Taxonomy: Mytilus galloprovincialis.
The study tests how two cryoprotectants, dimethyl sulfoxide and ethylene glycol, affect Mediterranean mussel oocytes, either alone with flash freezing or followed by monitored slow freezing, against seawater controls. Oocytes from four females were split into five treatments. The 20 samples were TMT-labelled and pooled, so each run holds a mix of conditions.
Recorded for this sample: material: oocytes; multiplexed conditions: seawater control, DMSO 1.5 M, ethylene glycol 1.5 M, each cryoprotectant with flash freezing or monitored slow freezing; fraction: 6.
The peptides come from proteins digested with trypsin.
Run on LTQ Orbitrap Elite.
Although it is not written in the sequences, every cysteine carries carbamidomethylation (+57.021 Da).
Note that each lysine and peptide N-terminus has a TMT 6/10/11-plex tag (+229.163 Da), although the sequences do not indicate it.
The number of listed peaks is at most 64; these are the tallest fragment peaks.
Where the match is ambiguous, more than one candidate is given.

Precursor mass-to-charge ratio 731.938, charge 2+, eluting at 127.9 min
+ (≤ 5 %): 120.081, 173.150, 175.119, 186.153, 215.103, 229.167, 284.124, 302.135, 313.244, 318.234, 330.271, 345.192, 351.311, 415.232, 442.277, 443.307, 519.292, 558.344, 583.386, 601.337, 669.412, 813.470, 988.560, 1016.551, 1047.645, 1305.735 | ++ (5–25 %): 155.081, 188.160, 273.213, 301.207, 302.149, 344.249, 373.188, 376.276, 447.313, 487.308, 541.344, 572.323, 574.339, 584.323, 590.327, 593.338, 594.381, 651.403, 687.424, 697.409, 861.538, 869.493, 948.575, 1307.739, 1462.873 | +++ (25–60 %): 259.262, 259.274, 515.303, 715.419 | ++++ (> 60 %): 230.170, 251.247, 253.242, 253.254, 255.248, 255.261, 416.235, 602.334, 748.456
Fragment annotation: 376.276 y1 +K, 447.313 y2 +A, 594.381 y3 +F, 651.403 y4 +G, 748.456 y5 +P, 861.538 y6 +L, 948.575 y7 +S, 1047.645 y8 +V, 301.207 b1 +A, 416.235 b2 +D, 515.303 b3 +V, 602.334 b4 +S, 715.419 b5 +L, 869.493 b7 +PG, 584.323 b4-18, 697.409 b5-18, 273.213 a1, 487.308 a3, 574.339 a4, 687.424 a5, 1462.873 precursor, 284.124 internal DVS-18, 302.135 internal DVS, 302.149 internal PGF, 373.188 internal PGFA, 415.232 internal LPGF, 120.081 imm. F, 230.170 cleaved tag
First choice: ADVSLPGFAK 0.99
Mods: only the fixed ones; Molecular formula: C62[13C]8H113N13[15N]2O18; Calculated monoisotopic mass: 1461.8597 Da; Matched intensity: 49%; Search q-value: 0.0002; Source protein: Ferritin (MGAL_10B061171, A0A8B6GDF2); Position in protein: 59-68; Organism: Mytilus galloprovincialis; Observed mass: 1461.861 Da; Residues whose order the peaks leave open: none